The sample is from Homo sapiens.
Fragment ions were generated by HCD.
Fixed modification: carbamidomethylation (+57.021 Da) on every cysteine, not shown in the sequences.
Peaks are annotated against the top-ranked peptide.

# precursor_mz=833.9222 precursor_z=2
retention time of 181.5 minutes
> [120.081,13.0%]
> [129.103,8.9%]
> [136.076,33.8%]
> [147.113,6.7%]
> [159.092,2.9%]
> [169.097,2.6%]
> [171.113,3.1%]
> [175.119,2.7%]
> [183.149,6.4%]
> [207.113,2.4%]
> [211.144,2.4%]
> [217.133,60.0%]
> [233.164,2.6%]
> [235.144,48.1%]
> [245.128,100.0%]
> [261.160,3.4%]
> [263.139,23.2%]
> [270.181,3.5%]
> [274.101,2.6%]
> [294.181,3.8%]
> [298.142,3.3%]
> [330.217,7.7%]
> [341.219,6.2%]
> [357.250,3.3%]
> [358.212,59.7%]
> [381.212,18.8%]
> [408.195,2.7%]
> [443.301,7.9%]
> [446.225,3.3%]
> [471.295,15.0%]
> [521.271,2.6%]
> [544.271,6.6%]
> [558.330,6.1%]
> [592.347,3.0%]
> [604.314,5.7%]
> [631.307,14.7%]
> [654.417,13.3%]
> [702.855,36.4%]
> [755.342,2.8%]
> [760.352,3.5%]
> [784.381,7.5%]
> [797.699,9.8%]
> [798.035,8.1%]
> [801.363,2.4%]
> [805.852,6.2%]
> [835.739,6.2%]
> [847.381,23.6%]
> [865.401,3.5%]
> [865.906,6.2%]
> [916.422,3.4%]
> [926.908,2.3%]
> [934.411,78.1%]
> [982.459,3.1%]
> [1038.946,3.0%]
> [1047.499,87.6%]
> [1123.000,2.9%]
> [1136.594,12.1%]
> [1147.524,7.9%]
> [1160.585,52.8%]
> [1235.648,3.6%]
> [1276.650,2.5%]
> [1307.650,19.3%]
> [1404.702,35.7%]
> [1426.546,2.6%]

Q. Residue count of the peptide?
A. Its length is 14 residues.

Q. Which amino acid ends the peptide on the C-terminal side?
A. Lysine, K.

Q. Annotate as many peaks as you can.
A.
  147.113 y1 +K
  294.181 y2 +F
  381.212 y3 +S
  544.271 y4 +Y
  631.307 y5 +S
  760.352 y6 +E
  847.381 y7 +S
  934.411 y8 +S
  1047.499 y9 +I
  1160.585 y10 +I
  1307.650 y11 +F
  1404.702 y12 +P
  702.855 y12 2+
  784.381 y13 2+ +Y
  263.139 b2 +VY
  129.103 y1-H2O
  245.128 b2-H2O
  235.144 a2
  233.164 internal FI-CO
  261.160 internal FI
  358.212 internal PFI
  471.295 internal PFII
  521.271 internal YPFI
  558.330 internal PFIIS
  120.081 imm(F)
  136.076 imm(Y)

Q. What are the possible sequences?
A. VYPFIISSESYSFK
Conf.: high, 99%